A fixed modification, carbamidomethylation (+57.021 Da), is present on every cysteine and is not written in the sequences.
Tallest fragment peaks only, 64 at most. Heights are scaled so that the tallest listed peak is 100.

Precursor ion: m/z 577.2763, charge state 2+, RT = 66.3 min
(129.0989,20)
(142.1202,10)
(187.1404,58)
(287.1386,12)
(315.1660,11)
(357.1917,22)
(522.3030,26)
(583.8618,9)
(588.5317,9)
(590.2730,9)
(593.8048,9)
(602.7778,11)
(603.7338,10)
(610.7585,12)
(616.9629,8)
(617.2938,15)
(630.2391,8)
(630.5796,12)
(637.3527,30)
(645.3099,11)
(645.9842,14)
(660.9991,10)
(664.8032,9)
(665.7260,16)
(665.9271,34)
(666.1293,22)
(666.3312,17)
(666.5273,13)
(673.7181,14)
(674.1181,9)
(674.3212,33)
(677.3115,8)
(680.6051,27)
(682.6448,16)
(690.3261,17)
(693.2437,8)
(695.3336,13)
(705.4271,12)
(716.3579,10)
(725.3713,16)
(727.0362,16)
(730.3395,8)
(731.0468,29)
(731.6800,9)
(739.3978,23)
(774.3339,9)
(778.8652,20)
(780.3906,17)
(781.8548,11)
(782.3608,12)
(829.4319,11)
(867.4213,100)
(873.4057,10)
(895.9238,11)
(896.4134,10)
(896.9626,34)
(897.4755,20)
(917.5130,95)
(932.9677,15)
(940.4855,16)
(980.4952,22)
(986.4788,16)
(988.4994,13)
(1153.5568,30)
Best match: [Acetyl]-MLSEESFIR
How sure: 0.90
Other contenders: none found
PTMs: acetylation on the N-terminus | Elemental formula: C50H80N12O17S | Precursor error: -9.1 ppm | Explained intensity: 17% | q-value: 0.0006 | Protein: DUF302 domain-containing protein (CPM_1598, A0A1N5W1Q0) | Position in protein: 1-9 | Protein's organism: Cuniculiplasma divulgatum | Neutral mass: 1152.538 Da
Interpreted peaks:
m/z 867.42: y7
m/z 1153.56: precursor
m/z 522.30: y4
m/z 980.50: y8
m/z 780.39: y6
m/z 287.14: b2

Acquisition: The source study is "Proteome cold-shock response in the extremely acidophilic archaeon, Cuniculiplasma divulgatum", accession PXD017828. The sample under study is from Cuniculiplasma divulgatum. Sample details: strain: S5 (JCM 30642T); material: cells; medium: modified DSMZ medium 88. Proteins were subjected to digestion with trypsin.